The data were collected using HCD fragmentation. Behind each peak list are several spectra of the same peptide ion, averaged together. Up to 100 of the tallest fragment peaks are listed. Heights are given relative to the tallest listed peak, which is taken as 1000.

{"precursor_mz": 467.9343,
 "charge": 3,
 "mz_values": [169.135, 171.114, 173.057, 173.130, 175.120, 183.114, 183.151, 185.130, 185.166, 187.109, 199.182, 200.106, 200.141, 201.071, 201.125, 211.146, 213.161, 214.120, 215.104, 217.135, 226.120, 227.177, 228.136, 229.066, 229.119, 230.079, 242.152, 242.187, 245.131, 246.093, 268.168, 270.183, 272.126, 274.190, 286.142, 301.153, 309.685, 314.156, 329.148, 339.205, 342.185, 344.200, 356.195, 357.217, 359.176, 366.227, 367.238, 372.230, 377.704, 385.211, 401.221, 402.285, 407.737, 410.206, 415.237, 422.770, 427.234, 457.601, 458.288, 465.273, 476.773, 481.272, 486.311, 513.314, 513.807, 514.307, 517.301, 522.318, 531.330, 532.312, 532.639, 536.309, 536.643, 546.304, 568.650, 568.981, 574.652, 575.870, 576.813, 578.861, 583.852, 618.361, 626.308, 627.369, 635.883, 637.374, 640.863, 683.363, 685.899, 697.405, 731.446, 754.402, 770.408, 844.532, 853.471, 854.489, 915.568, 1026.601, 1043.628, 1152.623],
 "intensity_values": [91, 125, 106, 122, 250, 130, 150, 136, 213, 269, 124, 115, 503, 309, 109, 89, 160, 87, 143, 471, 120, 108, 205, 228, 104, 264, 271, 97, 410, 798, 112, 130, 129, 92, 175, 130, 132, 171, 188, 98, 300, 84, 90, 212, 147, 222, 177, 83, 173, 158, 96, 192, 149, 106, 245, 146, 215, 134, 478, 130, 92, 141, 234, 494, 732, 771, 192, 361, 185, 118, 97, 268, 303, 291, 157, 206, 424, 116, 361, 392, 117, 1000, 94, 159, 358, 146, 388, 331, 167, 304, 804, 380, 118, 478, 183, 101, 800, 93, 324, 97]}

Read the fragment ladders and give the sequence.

The precursor at m/z 467.9343 with charge 3+ has a neutral mass of 1400.781 Da.

y ions: C-terminus first, starting mass water plus a proton (19.018):
y1 175.120: +156.102 = R
y2 274.190: +99.070 = V
y3 402.285: +128.095 = K
y4 531.330: +129.045 = E
y5 618.361: +87.031 = S
y6 731.446: +113.085 = L/I
y7 844.532: +113.086 = L/I
y8 915.568: +71.036 = A
y9 1043.628: +128.060 = Q
From the last y ion to the intact peptide (MH+): 358.16 = a gap, not read here

b series read N-terminus first; origin at a proton (1.007):
b2 246.093: +245.086 = a gap consistent with M + N
b3 359.176: +113.083 = L/I

That gives {245.086}LQALLSEKVR; these steps do not settle the rest. I and L are not distinguished.

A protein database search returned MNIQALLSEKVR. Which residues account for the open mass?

Gap 245.086 -> MN (245.083)
The whole peptide comes to 1400.781 Da, against 1400.781 measured.

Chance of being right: 99%
What each peak is: 173.130 (int. LS-CO); 175.120 (y1); 183.114 (int. LS-H2O); 185.130 (int. AL); 199.182 (int. LL-CO); 200.106 (int. QA); 200.141 (int. NI-CO); 201.125 (int. LS); 227.177 (int. LL); 228.136 (int. NI); 229.066 (b2-NH3); 242.152 (int. IQ); 246.093 (b2); 274.190 (y2); 309.685 (y5²⁺); 356.195 (int. NIQ); 357.217 (y6-H2O²⁺); 359.176 (b3); 366.227 (y6²⁺); 402.285 (y3); 422.770 (y7²⁺); 427.234 (int. NIQA); 458.288 (y8²⁺); 513.314 (y4-H2O); 513.807 (y9-NH3²⁺); 514.307 (y4-NH3); 522.318 (y9²⁺); 531.330 (y4); 578.861 (y10²⁺); 618.361 (y5); 627.369 (y11-NH3²⁺); 635.883 (y11²⁺); 731.446 (y6); 844.532 (y7); 853.471 (b8-H2O); 854.489 (b8-H2O+i); 915.568 (y8); 1026.601 (y9-NH3); 1043.628 (y9)